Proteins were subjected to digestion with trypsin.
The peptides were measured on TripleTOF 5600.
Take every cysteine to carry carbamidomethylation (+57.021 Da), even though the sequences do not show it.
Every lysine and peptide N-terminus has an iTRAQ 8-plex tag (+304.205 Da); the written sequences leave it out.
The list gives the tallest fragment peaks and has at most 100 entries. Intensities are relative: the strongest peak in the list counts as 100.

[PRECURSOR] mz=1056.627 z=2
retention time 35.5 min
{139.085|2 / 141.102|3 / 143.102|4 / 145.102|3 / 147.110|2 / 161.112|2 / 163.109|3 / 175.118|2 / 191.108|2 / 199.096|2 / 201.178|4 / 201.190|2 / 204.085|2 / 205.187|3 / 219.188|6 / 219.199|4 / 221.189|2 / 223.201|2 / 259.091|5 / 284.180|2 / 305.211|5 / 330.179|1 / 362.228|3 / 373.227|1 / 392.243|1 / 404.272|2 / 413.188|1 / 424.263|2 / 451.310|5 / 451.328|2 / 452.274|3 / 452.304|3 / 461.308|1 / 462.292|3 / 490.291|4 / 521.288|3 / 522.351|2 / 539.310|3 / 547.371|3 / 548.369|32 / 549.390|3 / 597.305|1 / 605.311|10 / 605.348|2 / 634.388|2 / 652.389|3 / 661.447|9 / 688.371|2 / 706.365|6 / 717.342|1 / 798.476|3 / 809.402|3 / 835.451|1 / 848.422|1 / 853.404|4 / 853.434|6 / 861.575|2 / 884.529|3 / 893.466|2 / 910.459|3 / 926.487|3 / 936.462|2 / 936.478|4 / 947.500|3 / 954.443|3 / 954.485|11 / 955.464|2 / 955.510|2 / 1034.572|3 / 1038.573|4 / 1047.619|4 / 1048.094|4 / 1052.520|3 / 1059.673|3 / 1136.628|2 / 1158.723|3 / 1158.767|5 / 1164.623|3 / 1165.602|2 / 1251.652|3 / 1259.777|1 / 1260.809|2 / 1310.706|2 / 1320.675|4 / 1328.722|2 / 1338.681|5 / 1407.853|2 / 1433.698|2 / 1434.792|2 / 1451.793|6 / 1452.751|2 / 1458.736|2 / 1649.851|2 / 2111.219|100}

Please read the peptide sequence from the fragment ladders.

The 2+ precursor ion, m/z 1056.627, has neutral mass 2111.239 Da.

We read the y series from the C-terminus, starting from water plus a proton (19.018):
y1 451.310: +432.292 = K(+304.21)
y2 548.369: +97.059 = P
y3 661.447: +113.078 = L/I
y5 861.575: +200.128 = maybe L/I + S, or T + V; order not shown
y 1259.777: +398.202 = an open gap
Taking the last y ion from MH+ leaves 852.47 = an open gap

Reading from the N-terminal end, the b series starts at a proton (1.007):
b1 362.228: +361.221 = G with the terminal +304.21
b2 490.291: +128.063 = Q
b3 605.311: +115.020 = D
b4 706.365: +101.054 = T
b5 853.434: +147.069 = F
b6 954.485: +101.051 = T
b8 1164.623: +210.138 = maybe L/I + P; order not shown
b9 1251.652: +87.029 = S
b10 1338.681: +87.029 = S

Given the precursor mass, the b ion at 1338.681 and the y ion at 661.447 break bonds that are 113.13 apart: L/I

These singly charged ions give only part of the sequence: GQDTFT[210.138 Da]SSLLPK. L stands for leucine or isoleucine, which have the same mass.

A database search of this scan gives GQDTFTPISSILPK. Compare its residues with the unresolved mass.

210.138 Da is PI, whose residues add up to 210.137.
Total: 2111.209 Da calculated, 2111.239 Da from the precursor.

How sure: secure, 99%
Marked peaks: 451.31 = y1; 548.37 = y2; 661.45 = y3; 861.58 = y5; 1158.72 = y8; 1259.78 = y9; 362.23 = b1; 490.29 = b2; 605.31 = b3; 706.37 = b4; 853.43 = b5; 954.49 = b6; 1164.62 = b8; 1251.65 = b9; 1338.68 = b10; 1451.79 = b11; 522.35 = y7-H2O²⁺; 936.48 = b6-H2O; 1320.68 = b10-H2O; 462.29 = a2; 926.49 = a6; 1136.63 = a8; 1047.62 = parent-H2O²⁺; 1048.09 = parent-NH3²⁺; 305.21 = intact tag